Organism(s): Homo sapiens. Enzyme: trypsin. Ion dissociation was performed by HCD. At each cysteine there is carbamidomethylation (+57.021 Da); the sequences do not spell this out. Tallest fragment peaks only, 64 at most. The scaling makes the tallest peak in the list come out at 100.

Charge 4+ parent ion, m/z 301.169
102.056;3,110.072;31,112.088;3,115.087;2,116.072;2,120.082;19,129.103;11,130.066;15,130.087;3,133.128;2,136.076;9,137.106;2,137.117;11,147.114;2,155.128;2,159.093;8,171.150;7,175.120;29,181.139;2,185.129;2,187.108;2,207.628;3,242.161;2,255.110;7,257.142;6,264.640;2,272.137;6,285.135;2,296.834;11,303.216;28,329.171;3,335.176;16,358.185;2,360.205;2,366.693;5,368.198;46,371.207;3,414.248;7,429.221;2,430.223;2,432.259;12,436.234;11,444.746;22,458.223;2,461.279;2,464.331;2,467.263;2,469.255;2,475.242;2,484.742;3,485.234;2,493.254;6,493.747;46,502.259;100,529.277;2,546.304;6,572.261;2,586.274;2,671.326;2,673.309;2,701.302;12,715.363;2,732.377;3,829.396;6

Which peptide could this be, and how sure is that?
VVDRWNEKR [firm, 99%]

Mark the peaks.
102.056 imm E | 112.088 imm R-NH3 | 159.093 imm W | 171.150 a2 | 175.120 y1 | 207.628 y3-H2O++ | 272.137 internal DR | 296.834 y6+++ | 303.216 y2 | 335.176 y7+++ | 358.185 y5-NH3++ | 366.693 y5++ | 368.198 y8+++ | 371.207 internal VDR | 414.248 y3-H2O | 432.259 y3 | 436.234 y6-NH3++ | 444.746 y6++ | 493.254 y7-H2O++ | 493.747 y7-NH3++ | 502.259 y7++ | 529.277 y4-NH3 | 546.304 y4 | 572.261 internal DRWN | 586.274 internal RWNE | 715.363 y5-NH3 | 732.377 y5